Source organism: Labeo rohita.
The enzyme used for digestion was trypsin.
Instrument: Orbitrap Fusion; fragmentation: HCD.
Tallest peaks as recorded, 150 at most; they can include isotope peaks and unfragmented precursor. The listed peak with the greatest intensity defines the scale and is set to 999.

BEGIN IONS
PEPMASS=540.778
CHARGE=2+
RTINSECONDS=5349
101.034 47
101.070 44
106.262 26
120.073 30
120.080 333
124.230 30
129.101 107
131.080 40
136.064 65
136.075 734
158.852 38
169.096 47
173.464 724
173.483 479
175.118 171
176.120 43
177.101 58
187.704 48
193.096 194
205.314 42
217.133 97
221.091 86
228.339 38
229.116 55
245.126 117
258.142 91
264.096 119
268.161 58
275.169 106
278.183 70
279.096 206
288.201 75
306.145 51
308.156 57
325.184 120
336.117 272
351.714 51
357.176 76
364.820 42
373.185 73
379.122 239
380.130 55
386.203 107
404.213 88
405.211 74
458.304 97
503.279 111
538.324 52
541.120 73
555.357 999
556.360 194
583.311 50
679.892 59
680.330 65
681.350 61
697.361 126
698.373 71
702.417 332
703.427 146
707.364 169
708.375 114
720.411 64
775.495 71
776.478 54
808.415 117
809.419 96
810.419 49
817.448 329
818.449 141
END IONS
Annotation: 175.118 -> y1, 288.201 -> y2, 458.304 -> y4, 555.357 -> y5, 278.183 -> y5^2, 702.417 -> y6, 351.714 -> y6^2, 817.448 -> y7, 101.034 -> b1, 264.096 -> b2, 379.122 -> b3, 538.324 -> y5-17, 169.096 -> internal-PA, 217.133 -> internal-FP-28, 245.126 -> internal-FP, 268.161 -> internal-PAV, 279.096 -> internal-YD, 120.080 -> F immonium, 136.075 -> Y immonium, 176.120 -> y1+i, 556.360 -> y5+i, 703.427 -> y6+i, 818.449 -> y7+i
Leading candidate: [Carbamyl]-GYDFPAVLR
Est. probability: 75%
Competing matches: [Carbamyl]-GYDFPAVIR (confidence 10%)
Observed mass: 1079.541 Da